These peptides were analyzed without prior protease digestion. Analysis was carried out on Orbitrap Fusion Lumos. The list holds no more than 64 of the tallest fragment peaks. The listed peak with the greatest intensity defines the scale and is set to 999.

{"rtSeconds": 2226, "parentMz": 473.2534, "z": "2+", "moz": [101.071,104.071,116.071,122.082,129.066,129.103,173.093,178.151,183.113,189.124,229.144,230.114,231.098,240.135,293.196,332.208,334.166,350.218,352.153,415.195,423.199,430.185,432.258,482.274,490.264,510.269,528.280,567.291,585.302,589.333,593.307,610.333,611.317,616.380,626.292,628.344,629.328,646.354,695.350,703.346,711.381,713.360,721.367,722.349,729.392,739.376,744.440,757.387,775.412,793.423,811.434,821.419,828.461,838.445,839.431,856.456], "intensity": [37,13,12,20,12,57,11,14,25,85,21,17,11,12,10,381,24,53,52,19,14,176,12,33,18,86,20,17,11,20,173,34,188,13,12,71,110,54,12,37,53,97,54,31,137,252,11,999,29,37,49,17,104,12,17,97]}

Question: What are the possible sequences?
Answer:
1. EERITQVA - 0.98

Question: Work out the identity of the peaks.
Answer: 101.071 [immonium Q] | 189.124 [y2] | 230.114 [int TQ] | 231.098 [a2] | 415.195 [b3] | 510.269 [b4-H2O] | 528.280 [b4] | 611.317 [b5-H2O] | 629.328 [b5] | 729.392 [a6] | 739.376 [b6-H2O] | 757.387 [b6] | 828.461 [a7] | 838.445 [b7-H2O] | 839.431 [b7-NH3] | 856.456 [b7]